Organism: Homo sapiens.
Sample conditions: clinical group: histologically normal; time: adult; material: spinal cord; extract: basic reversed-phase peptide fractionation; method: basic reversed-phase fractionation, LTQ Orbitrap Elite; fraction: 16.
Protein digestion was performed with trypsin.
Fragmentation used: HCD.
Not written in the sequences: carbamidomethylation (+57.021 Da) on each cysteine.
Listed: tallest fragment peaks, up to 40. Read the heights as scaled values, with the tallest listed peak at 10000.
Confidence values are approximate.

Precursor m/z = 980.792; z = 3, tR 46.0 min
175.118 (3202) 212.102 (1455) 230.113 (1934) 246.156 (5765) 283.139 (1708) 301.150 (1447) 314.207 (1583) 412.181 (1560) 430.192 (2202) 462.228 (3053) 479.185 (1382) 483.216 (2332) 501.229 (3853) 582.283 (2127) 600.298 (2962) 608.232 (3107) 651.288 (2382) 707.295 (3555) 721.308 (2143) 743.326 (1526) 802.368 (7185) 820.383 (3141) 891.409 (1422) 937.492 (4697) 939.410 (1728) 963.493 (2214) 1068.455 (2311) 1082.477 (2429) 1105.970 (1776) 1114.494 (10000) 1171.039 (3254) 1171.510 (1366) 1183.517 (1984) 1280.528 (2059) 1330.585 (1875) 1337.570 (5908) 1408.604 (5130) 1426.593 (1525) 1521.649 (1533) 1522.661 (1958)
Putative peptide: AGTAEAVIPEN[Deamidated]HEVLAGPDEHPQDTDAR (0.99)
Modifications: deamidation on N11
Formula: C123H190N36O48
Calculated monoisotopic mass: 2939.3533 Da
Share of listed intensity explained: 66%
Backbone bonds with an ion: 12 of 27
Protein match: Ubiquitin carboxyl-terminal hydrolase MINDY-1 (MINDY1, Q8N5J2)
Protein positions: 14-41
Protein's organism: Homo sapiens
Observed mass: 2939.354 Da
Residues whose order the peaks leave open: A1-T3, P9-L15, G17-H21, P22-D24, T25-D26
Ion assignments:
* 175.118 = y1+
* 212.102 = b3-H2O+
* 230.113 = b3+
* 246.156 = y2+
* 283.139 = b4-H2O+
* 301.150 = b4+
* 412.181 = b5-H2O+
* 430.192 = b5+
* 462.228 = y4+
* 479.185 = int(PEN[Deamidated]H)
* 483.216 = b6-H2O+
* 501.229 = b6+
* 582.283 = b7-H2O+
* 600.298 = b7+
* 608.232 = int(PEN[Deamidated]HE)
* 707.295 = int(PEN[Deamidated]HEV)
* 802.368 = y7+
* 1105.970 = y20-NH3++
* 1114.494 = y20++
* 1171.039 = y21++
* 1337.570 = y12+
* 1408.604 = y13+